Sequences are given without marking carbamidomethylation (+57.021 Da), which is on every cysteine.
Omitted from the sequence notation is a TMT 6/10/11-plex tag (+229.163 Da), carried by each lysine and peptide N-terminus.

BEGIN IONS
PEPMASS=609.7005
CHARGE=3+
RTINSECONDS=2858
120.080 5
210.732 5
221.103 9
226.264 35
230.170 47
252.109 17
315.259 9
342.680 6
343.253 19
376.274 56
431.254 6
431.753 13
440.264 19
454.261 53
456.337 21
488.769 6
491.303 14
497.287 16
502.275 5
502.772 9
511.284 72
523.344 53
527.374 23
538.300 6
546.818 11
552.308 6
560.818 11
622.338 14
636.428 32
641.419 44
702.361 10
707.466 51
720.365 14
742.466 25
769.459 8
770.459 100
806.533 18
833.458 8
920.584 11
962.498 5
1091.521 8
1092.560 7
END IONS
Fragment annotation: {"y1+": 376.27, "y2+": 523.34, "y3+": 636.43, "y4+": 707.47, "y5+": 806.53, "y6+": 920.58, "b1+": 343.25, "b2+": 456.34, "b3+": 527.37, "b4+": 641.42, "b5+": 770.46, "b6++": 454.26, "b7++": 511.28, "b8++": 560.82, "b7-H2O++": 502.28, "b7-NH3++": 502.77, "b8-NH3++": 552.31, "a1+": 315.26, "a5+": 742.47, "int HN": 252.11, "F immonium": 120.08, "tag ion": 230.17}
Suggested sequence: ILANEHNVALFK
Probability correct: 99%
Other contenders: n/a
Modified residues: only the fixed ones
Elemental formula: C79[13C]8H141N19[15N]2O21
Calculated monoisotopic mass: 1826.0820 Da
Explained intensity: 76%
Bonds covered: 11 of 11
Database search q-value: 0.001
Protein's organism: Homo sapiens
Specificity: one end was not made by the enzyme

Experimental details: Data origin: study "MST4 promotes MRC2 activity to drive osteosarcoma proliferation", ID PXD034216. Organism of origin: Homo sapiens. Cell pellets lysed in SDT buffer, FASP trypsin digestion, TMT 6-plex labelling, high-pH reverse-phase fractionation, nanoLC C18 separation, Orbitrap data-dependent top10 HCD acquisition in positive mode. The sample: strain: SaOS-2; material: osteosarcoma cells; tmt mix: MST4 overexpression and empty vector control, three replicates each. Proteins were cut into peptides with trypsin. MS instrument: Orbitrap Fusion | fragmentation: HCD.